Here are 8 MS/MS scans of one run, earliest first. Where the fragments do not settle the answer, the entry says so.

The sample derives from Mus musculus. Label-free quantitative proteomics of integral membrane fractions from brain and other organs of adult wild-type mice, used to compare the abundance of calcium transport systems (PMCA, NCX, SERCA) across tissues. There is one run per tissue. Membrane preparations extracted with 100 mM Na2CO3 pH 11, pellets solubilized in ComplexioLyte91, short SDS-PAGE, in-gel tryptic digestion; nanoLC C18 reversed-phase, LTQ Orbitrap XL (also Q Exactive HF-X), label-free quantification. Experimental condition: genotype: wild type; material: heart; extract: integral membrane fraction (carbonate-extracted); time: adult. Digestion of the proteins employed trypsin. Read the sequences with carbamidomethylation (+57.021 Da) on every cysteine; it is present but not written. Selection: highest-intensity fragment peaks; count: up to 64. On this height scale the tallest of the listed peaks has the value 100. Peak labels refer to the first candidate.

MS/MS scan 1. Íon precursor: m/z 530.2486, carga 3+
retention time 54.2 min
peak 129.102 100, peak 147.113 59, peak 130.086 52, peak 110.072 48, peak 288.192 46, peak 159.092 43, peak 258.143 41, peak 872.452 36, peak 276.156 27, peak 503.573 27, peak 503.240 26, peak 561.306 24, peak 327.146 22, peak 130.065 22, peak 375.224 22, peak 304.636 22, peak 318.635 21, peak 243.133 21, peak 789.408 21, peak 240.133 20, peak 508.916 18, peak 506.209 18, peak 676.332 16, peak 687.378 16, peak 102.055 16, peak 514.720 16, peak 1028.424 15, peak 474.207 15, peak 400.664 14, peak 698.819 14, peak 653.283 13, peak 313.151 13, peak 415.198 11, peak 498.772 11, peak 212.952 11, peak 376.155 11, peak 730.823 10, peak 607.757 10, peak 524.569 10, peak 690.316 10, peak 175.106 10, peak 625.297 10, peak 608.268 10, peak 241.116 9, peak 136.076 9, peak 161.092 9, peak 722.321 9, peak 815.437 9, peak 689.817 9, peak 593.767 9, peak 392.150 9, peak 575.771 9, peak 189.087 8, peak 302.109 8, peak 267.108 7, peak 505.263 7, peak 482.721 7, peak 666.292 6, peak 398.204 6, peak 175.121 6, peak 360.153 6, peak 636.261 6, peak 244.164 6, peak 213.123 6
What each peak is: y1 at 147.113 | y2 at 276.156 | y3 at 375.224 | y4 at 561.306 | y5 at 676.332 | y6 at 789.408 | y10++ at 666.292 | y11++ at 730.823 | b2 at 258.143 | b5 at 653.283 | b5++ at 327.146 | b6++ at 400.664 | b8 at 1028.424 | b8++ at 514.720 | b9++ at 607.757 | y1-H2O at 129.102 | y1-NH3 at 130.086 | y7-CH4SO at 872.452 | y11-CH4SO++ at 698.819 | y11-NH3++ at 722.321 | b2-H2O at 240.133 | b2-NH3 at 241.116 | b5-NH3 at 636.261 | b5-NH3++ at 318.635 | b6-NH3++ at 392.150 | b8-NH3++ at 506.209 | precursor-CH4SO+++ at 508.916 | precursor-NH3+++ at 524.569 | int EH at 267.108 | int DW at 302.109 | int IDW at 415.198 | immonium E at 102.055 | immonium H at 110.072 | immonium W at 159.092
Leading candidate: KEEEHM(ox)IDWVEK (near certain, 99%)

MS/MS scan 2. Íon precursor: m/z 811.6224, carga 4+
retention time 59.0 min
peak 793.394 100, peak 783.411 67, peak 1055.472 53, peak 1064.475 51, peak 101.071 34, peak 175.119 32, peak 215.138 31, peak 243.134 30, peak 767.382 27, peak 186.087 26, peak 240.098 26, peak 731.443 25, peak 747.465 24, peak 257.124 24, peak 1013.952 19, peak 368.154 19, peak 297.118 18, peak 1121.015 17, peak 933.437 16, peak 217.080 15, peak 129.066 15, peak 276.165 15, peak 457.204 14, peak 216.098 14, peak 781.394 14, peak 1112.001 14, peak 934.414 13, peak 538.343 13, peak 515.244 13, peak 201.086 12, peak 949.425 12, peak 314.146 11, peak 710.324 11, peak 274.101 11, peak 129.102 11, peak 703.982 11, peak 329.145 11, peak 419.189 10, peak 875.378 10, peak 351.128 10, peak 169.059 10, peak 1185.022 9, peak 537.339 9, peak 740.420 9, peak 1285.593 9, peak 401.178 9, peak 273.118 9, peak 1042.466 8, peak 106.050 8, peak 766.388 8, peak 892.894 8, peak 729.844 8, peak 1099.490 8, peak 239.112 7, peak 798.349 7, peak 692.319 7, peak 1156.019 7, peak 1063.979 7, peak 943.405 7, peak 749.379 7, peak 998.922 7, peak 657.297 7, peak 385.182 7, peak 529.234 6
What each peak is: y1 at 106.050 | y4 at 419.189 | y8 at 875.378 | y21++ at 1156.019 | b2 at 243.134 | b5 at 515.244 | b9 at 933.437 | b18++ at 949.425 | b19++ at 1013.952 | b20++ at 1064.475 | b21++ at 1121.015 | y2-H2O at 216.098 | y2-NH3 at 217.080 | y3-H2O at 273.118 | y3-NH3 at 274.101 | y4-H2O at 401.178 | y5-H2O at 529.234 | y6-H2O at 657.297 | y10-NH3 at 1099.490 | b7-NH3 at 692.319 | b20-H2O++ at 1055.472 | b21-H2O++ at 1112.001 | a2 at 215.138 | int QQG at 314.146 | int QAE at 329.145 | int QQQ at 385.182 | int QAEQ at 457.204 | immonium Q at 101.071
Leading candidate: LEGQSPPHSPPKGPEEDDETIQAEQQQGQS (very likely, 90%)

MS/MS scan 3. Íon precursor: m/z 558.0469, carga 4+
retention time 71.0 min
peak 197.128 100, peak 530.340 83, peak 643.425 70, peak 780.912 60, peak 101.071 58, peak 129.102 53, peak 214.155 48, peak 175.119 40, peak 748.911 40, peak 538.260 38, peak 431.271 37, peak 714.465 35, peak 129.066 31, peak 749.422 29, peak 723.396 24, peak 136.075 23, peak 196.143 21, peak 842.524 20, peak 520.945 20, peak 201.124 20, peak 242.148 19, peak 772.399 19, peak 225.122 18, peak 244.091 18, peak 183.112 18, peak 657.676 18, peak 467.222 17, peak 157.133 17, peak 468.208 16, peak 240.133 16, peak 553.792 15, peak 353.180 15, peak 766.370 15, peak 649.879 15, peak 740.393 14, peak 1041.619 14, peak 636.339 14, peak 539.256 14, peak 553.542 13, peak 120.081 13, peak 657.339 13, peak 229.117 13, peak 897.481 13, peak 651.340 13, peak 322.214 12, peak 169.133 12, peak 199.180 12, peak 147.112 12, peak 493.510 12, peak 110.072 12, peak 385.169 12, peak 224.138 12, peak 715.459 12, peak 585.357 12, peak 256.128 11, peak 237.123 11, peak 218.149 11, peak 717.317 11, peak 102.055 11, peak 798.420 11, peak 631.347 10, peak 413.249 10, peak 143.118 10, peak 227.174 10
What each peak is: y1 at 175.119 | y3 at 431.271 | y4 at 530.340 | y5 at 643.425 | y5++ at 322.214 | y6 at 714.465 | y7 at 842.524 | y9 at 1041.619 | y10++ at 585.357 | y11++ at 649.879 | y12++ at 723.396 | y13++ at 780.912 | y13+++ at 520.945 | b2 at 242.148 | y7-NH3++ at 413.249 | y13-CH4SO++ at 748.911 | y13-NH3++ at 772.399 | b2-H2O at 224.138 | b2-NH3 at 225.122 | b3-NH3 at 353.180 | b4-H2O at 467.222 | b4-NH3 at 468.208 | b5-H2O at 538.260 | b5-NH3 at 539.256 | b6-H2O at 651.340 | b7-H2O at 766.370 | a1 at 101.071 | a2 at 214.155 | precursor-H2O++++ at 553.542 | precursor-NH3++++ at 553.792 | int ID-CO at 201.124 | int ID at 229.117 | int QD at 244.091 | immonium E at 102.055
Leading candidate: QIQDAIDM(ox)EKAQQALVQKR (near certain, 99%)

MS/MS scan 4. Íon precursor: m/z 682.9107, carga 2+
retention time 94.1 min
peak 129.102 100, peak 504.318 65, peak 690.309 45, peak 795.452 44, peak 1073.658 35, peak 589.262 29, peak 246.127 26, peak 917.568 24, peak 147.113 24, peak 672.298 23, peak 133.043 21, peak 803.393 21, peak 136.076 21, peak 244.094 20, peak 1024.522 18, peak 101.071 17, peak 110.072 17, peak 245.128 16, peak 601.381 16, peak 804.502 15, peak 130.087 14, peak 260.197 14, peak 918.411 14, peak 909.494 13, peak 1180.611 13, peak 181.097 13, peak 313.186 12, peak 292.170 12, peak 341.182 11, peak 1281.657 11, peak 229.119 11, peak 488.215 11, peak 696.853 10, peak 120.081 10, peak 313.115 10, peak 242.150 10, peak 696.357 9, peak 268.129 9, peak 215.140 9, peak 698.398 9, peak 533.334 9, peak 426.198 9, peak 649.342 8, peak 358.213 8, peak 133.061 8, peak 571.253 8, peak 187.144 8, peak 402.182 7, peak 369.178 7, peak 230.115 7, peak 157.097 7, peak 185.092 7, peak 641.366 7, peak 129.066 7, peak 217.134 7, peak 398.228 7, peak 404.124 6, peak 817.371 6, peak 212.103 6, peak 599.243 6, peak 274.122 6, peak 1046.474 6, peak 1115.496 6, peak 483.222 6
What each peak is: y1 at 147.113 | y5 at 533.334 | y9 at 917.568 | y11 at 1073.658 | y12++ at 601.381 | b2 at 292.170 | y1-H2O at 129.102 | y1-NH3 at 130.087 | immonium Y at 136.076
Leading candidate: YKGVLGTITTLAK (very likely, 90%)

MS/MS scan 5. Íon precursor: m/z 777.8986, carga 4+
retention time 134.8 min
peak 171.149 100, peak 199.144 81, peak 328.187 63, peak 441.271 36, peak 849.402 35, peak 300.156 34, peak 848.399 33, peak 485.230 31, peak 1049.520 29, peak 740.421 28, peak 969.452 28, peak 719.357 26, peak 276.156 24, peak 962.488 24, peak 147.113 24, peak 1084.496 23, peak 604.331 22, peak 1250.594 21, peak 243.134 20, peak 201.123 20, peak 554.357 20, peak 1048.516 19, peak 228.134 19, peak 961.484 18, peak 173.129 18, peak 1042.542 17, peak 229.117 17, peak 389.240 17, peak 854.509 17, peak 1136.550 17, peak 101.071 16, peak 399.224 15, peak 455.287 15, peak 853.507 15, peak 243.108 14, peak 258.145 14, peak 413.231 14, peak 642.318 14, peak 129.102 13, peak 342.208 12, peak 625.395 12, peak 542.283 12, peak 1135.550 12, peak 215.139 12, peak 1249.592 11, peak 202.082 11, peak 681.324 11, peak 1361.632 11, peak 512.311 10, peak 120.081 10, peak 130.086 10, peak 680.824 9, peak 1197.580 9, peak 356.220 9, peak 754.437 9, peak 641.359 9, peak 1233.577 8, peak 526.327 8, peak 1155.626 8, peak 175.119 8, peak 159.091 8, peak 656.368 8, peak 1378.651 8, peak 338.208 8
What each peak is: y1 at 175.119 | y5 at 642.318 | y11 at 1084.496 | y12 at 1197.580 | b5++ at 258.145 | b10 at 1042.542 | b11 at 1155.626
Leading candidate: GDITKLEVDAIVNAANSSLLGGGGVDGCIHR (toss-up, 60%)

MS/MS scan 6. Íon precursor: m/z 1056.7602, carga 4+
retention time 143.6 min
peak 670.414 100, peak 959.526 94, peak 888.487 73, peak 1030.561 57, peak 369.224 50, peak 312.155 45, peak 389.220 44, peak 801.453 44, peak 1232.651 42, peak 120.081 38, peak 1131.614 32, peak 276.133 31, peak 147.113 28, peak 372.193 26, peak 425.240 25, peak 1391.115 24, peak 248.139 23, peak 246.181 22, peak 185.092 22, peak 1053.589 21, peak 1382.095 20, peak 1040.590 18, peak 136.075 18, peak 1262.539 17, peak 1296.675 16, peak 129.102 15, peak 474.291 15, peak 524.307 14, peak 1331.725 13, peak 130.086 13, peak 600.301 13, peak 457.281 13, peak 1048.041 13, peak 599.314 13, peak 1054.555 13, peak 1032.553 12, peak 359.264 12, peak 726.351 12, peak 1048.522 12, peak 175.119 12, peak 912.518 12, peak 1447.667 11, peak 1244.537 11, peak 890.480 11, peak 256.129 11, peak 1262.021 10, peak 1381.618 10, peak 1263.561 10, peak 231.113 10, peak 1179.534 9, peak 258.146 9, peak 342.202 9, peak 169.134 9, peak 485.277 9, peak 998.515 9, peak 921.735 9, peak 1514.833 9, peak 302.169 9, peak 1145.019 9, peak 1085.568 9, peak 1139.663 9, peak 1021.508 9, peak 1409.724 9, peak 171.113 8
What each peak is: y1 at 147.113 | y2 at 246.181 | y3 at 359.264 | y4 at 474.291 | y6 at 670.414 | y7 at 801.453 | y8 at 888.487 | y9 at 959.526 | y10 at 1030.561 | y11 at 1131.614 | y12 at 1232.651 | y13 at 1331.725 | b2 at 276.133 | b3 at 389.220 | b19++ at 1145.019 | y1-H2O at 129.102 | y1-NH3 at 130.086 | b3-NH3 at 372.193 | b4-NH3 at 485.277 | b5-H2O at 599.314 | b5-NH3 at 600.301 | b20-H2O++ at 1179.534 | b24-H2O++ at 1381.618 | b24-NH3++ at 1382.095 | a2 at 248.139 | int GL at 171.113 | int ISG at 258.146 | int VTT at 302.169 | int PVD at 312.155 | int LLD at 342.202 | int PVDI at 425.240 | int PVDIV at 524.307 | immonium F at 120.081 | immonium Y at 136.075
Leading candidate: QFLLDSGYFSDNILCHFCASM(ox)ISGLVTTAASMPVDIVK (very likely, 90%)

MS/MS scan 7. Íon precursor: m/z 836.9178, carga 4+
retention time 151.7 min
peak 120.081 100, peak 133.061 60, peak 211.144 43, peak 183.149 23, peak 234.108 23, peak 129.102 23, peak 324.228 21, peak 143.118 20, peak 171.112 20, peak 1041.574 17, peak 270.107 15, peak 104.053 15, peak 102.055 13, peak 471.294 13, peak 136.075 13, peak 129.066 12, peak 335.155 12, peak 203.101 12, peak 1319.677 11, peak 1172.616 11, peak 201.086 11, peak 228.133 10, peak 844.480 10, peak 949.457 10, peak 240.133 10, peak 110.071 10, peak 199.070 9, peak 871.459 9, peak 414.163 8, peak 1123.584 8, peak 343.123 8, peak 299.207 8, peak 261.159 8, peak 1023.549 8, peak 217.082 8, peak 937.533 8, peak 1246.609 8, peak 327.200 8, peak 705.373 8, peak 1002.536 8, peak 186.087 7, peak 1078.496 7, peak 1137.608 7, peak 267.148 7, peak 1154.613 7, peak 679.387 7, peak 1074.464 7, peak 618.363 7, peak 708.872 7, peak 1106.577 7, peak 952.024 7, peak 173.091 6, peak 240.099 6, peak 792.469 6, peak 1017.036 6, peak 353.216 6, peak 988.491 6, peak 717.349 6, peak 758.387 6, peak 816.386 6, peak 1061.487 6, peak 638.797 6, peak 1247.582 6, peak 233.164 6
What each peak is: y1 at 133.061 | y2 at 234.108 | y3 at 335.155 | y6 at 705.373 | y8 at 949.457 | y9 at 1078.496 | b2 at 171.112 | b3 at 228.133 | b4 at 327.200 | b8 at 758.387 | b9 at 871.459 | b11 at 1041.574 | b12 at 1172.616 | b13 at 1319.677 | y2-NH3 at 217.082 | b11-H2O at 1023.549 | b12-H2O at 1154.613 | a2 at 143.118 | a4 at 299.207 | int PL-CO at 183.149 | int TT at 203.101 | int PL at 211.144 | int IF-CO at 233.164 | int IF at 261.159 | int PLI at 324.228 | int FPLI at 471.294 | int PLIFF at 618.363 | immonium E at 102.055 | immonium M at 104.053 | immonium F at 120.081
Leading candidate: AVGVTIGCILGMFPLIFFGGSEEDEKLETTN (very likely, 90%)

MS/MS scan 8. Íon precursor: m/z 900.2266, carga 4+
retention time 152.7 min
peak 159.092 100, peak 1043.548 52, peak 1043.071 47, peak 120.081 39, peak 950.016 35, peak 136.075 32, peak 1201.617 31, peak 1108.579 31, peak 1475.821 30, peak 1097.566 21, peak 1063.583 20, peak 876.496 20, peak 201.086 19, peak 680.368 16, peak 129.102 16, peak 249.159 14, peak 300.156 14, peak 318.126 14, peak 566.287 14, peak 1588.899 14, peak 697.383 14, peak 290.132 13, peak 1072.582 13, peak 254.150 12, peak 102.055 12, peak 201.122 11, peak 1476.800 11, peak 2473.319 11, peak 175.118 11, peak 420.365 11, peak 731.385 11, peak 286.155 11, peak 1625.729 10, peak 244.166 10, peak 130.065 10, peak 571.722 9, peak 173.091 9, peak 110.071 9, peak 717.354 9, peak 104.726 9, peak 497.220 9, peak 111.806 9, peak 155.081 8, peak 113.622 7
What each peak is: y10 at 1063.583 | y14 at 1475.821 | y15 at 1588.899 | y16++ at 876.496 | y17++ at 950.016 | y18++ at 1043.071 | y19++ at 1108.579 | y20++ at 1201.617 | b2 at 201.086 | b3 at 300.156 | b7 at 697.383 | b11 at 1097.566 | b6-H2O at 566.287 | b7-NH3 at 680.368 | a1 at 102.055 | a2 at 173.091 | int VW at 286.155 | int WM-CO at 290.132 | int WM at 318.126 | int WFY at 497.220 | immonium F at 120.081 | immonium Y at 136.075 | immonium W at 159.092
Leading candidate: EAVLNGLVATEVWMWFYIGEIIGKRGIVGYDV (very likely, 90%)